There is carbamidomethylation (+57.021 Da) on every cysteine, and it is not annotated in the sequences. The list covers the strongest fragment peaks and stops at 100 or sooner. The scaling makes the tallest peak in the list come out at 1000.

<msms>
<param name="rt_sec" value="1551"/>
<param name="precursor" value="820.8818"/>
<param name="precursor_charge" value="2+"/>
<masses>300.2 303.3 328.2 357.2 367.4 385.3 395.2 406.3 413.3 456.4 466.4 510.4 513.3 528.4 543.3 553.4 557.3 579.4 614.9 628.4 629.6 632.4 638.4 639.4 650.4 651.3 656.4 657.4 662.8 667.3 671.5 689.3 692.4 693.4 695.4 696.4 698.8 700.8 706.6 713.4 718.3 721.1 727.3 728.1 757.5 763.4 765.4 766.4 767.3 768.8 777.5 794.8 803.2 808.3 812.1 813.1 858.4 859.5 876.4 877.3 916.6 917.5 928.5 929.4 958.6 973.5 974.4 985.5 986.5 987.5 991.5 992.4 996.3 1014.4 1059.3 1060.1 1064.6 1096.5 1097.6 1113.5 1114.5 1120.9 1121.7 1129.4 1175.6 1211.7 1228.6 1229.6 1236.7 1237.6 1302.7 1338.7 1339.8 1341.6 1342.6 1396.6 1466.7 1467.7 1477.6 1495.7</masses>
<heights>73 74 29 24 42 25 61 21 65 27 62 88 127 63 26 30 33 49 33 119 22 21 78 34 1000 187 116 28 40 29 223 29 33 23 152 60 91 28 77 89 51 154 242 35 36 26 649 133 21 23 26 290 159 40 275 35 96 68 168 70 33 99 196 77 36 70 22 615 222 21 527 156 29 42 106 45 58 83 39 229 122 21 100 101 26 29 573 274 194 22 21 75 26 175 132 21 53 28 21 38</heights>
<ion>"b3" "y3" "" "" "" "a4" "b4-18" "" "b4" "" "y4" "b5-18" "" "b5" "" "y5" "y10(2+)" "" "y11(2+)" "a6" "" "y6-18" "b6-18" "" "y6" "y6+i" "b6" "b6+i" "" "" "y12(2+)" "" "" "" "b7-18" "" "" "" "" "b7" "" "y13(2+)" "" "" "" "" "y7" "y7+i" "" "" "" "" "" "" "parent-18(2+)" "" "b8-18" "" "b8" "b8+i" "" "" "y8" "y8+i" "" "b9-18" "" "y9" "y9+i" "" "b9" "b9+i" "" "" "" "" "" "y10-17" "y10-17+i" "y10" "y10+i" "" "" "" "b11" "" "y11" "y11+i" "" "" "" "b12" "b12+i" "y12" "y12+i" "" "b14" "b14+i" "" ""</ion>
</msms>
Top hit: EAVIDQGYDPSYGAR
Estimated confidence: 99%
Runners-up: none close
PTMs: none
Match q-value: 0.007
From protein: Chaperone protein ClpB (clpB, A0ABT5UIP6)
Organism: Eubacterium limosum
Order not fixed by the main ion series: E1-A2, G13-A14

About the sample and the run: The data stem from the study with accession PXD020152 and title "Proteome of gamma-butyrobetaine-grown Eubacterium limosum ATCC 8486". Material from Eubacterium limosum was analysed. Experimental condition: strain: ATCC 8486; genome: CP019962.1; material: cells; treatment: gamma-butyrobetaine as growth substrate; dose: 50 mM; medium: defined anaerobic low salt medium. The proteins underwent trypsin digestion. MS/MS acquired on Orbitrap Fusion. Fragment masses are of low resolution, good to about 0.5 m/z.